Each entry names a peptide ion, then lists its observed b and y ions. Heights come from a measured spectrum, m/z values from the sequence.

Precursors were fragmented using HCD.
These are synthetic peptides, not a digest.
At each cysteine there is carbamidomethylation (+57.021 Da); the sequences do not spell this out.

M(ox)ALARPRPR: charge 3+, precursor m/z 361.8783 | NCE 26
175.119  103 y1
219.080  133 b2
263.166  159 y4²⁺
341.217  999 y5²⁺
376.736  418 y6²⁺
433.278  803 y7²⁺
468.796  794 y8²⁺
525.326  110 y4

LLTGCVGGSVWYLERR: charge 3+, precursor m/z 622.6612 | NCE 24
166.114  12 y2²⁺
227.175  138 b2
328.223  22 b3
331.220  5 y2
583.309  10 y9²⁺
611.820  109 y10²⁺
661.354  77 y11²⁺
741.370  69 y12²⁺
769.880  243 y13²⁺
820.404  999 y14²⁺
876.946  75 y15²⁺

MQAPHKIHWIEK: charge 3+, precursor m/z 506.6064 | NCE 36
147.113  593 y1
260.106  999 b2
276.155  676 y2
331.143  296 b3
356.692  97 y5²⁺
389.239  318 y3
472.250  102 b8²⁺
545.811  721 y8²⁺
575.319  572 y4
594.338  617 y9²⁺
629.856  135 y10²⁺
693.350  47 b6
693.886  33 y11²⁺
712.378  509 y5
825.462  553 y6
953.557  609 y7
1090.616  191 y8
1187.668  120 y9